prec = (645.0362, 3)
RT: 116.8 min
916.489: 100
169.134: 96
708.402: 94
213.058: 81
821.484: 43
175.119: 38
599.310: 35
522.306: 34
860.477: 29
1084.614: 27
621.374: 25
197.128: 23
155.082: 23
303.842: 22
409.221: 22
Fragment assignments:
175.119	y1 +R
409.221	y3 +SF
522.306	y4 +L
621.374	y5 +V
708.402	y6 +S
821.484	y7 +L
599.310	b5
916.489	b8 +IFG
155.082	int(GP)
169.134	int(PV-CO)
197.128	int(PV)
First choice: IAREEIFGPVLSVLSFR
How sure: 0.99
Close rivals: -
Modified residues: none | Formula: C90H145N23O24 | Mass error: +1.8 ppm | Explained intensity: 77% | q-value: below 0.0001 | Neutral mass: 1932.087 Da

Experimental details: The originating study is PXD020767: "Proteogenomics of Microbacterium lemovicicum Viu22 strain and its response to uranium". This one is from Microbacterium sp. LEw-1055. Proteins separated by SDS-PAGE, bands sliced and digested with trypsin; peptides analysed by nanoLC-MS/MS on a Q Exactive HF with a 180-min gradient. The sample: strain: Viu22. Cleavage enzyme: trypsin. The experiment used Q Exactive HF as its mass spectrometer.